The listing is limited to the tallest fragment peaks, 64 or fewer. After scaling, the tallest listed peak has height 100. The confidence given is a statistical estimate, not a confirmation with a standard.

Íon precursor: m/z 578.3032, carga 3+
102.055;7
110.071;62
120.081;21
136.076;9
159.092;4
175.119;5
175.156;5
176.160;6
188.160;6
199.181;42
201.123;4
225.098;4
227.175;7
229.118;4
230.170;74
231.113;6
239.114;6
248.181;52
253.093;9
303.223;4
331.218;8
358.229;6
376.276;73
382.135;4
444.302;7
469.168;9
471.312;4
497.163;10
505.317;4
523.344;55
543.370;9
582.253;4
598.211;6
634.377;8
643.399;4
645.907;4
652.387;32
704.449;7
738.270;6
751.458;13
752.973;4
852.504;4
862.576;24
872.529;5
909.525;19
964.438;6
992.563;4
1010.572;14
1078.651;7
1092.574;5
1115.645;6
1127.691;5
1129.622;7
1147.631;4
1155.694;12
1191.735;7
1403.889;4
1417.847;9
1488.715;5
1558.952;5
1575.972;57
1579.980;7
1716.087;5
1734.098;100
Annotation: 102.055 = imm(E), 110.071 = imm(H), 120.081 = imm(F), 199.181 = a2, 201.123 = internal TV, 225.098 = internal DH-CO, 227.175 = b2, 229.118 = internal LD, 230.170 = whole tag, 239.114 = internal HT, 253.093 = internal DH, 376.276 = y1, 382.135 = internal EDH, 497.163 = internal DEDH, 523.344 = y2, 634.377 = y3-H2O, 652.387 = y3, 751.458 = y4, 852.504 = y5, 909.525 = y6, 964.438 = b9-H2O, 992.563 = y7-H2O, 1010.572 = y7, 1129.622 = y8-H2O, 1147.631 = y8, 1488.715 = y11-H2O
Sequences that fit:
#1 LLDEDHTGTVEFK[+229.1629]: 99%
Precursor mass error: -0.3 ppm
Intensity explained: 53%
Source protein: Cornulin (CRNN, Q9UBG3)
Taxon: Homo sapiens

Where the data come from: Sample origin: Homo sapiens. Cleaved with trypsin. MS used: Q Exactive HF-X. Where isotope peaks gave a fragment's charge, it was converted to its singly charged m/z.